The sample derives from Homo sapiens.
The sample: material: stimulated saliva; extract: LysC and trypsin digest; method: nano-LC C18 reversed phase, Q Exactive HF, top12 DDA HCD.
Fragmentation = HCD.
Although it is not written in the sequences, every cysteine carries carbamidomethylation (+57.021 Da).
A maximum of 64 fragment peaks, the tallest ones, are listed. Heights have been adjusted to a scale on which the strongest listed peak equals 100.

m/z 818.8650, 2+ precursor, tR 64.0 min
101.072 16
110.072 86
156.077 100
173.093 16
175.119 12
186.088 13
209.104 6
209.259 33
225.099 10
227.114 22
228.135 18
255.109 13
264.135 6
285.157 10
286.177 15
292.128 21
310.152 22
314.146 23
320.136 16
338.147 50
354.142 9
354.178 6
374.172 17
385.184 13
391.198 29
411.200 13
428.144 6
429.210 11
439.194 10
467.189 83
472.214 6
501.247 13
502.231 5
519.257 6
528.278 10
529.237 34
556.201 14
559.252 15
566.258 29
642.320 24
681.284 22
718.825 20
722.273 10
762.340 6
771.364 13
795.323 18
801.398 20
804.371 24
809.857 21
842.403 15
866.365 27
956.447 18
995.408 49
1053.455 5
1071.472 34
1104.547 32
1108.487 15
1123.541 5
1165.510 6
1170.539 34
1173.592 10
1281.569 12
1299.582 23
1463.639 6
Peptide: [Acetyl]-ASHEVDNAELGSASAH
ID confidence: 99%
Also possible: none
Modified residues: acetylation on the N-terminus
Theoretical neutral mass: 1635.7125 Da
Mass error: +1.8 ppm
Explained intensity: 70%
Backbone bonds with an ion: 15 of 15
Source protein: Membrane-spanning 4-domains subfamily A member 3 (MS4A3, Q96HJ5)
Taxon: Homo sapiens
Residues whose order the peaks leave open: none
Identified fragments: 156.077 is y1; 110.072 is imm(H); 467.189 is b4; 338.147 is b3; 995.408 is b9; 1170.539 is y12; 529.237 is y6; 1071.472 is y11; 566.258 is b5; 866.365 is b8; 642.320 is y7; 314.146 is y3; 1299.582 is y13; 681.284 is b6; 310.152 is a3; 227.114 is y2; 809.857 is parent-H2O^2+; 718.825 is y14^2+; 956.447 is y10; 795.323 is b7; 173.093 is a2; 320.136 is b3-H2O; 842.403 is y9; 1108.487 is b10; 771.364 is y8; 385.184 is y4; 186.088 is internal NA; 1281.569 is y13-H2O; 225.099 is internal SH; 439.194 is a4; 354.142 is internal SHE; 762.340 is y15^2+; 1165.510 is b11; 472.214 is y5; 1463.639 is b15-H2O; 209.104 is y2-H2O; 1053.455 is y11-H2O